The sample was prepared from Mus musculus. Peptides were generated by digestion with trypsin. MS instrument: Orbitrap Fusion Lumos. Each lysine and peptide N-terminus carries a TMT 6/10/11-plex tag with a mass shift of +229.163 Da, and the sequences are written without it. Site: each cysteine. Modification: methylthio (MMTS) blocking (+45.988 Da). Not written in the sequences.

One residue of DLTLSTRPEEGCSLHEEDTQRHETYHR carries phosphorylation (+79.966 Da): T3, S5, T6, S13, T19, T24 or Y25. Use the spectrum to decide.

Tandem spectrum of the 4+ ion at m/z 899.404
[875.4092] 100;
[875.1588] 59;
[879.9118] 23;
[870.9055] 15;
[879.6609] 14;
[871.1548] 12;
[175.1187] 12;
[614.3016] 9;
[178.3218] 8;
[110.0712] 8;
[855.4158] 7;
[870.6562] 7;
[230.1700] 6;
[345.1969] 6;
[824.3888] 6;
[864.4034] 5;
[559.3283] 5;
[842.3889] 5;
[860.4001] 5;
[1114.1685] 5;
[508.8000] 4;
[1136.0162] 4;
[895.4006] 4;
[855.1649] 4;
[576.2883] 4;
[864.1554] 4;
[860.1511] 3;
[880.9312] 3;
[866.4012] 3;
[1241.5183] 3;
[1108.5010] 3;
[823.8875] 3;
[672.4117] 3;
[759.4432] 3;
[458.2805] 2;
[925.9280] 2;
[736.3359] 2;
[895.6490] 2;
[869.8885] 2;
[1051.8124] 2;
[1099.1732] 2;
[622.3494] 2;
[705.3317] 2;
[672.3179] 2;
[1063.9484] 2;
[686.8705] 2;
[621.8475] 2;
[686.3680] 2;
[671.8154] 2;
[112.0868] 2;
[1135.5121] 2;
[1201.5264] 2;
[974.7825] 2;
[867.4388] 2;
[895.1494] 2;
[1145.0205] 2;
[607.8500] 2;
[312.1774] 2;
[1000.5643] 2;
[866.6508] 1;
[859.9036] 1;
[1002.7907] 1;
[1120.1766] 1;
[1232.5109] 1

The site is S13: DLTLSTRPEEGCS[Phospho]LHEEDTQRHETYHR. y9^2 at 614.3016, y11^2 at 736.3359 and y14^2 at 925.9280 can be matched with the modification on S13, but not with it on T19. Agreement with b7^2 at 508.8000, b9^2 at 621.8475 and b10^2 at 686.3680 is found for S13 but not for T6. Placement on S13 fits b7^2 at 508.8000, b9^2 at 621.8475 and b5 at 759.4432; placement on S5 does not.

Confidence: 0.98
Identified fragments: {"immonium H": 110.0712, "immonium R-NH3": 112.0868, "y1": 175.1187, "cleaved tag": 230.1700, "y2": 312.1774, "b1": 345.1969, "b2": 458.2805, "b7^2": 508.8000, "b3": 559.3283, "y4": 576.2883, "y9^2": 614.3016, "b9^2": 621.8475, "b9^2 13C": 622.3494, "y10^2": 671.8154, "y10^2 13C": 672.3179, "b4": 672.4117, "b10^2": 686.3680, "b10^2 13C": 686.8705, "y5": 705.3317, "y11^2": 736.3359, "b5": 759.4432, "b13-H3PO4^2": 823.8875, "b13-H3PO4^2 13C": 824.3888, "y6": 842.3889, "parent-NH3^4": 895.1494, "parent-NH3^4 13C": 895.4006, "parent-NH3^4 13C2": 895.6490, "y14^2": 925.9280, "b18-H3PO4^2": 1135.5121, "b18-H3PO4^2 13C": 1136.0162}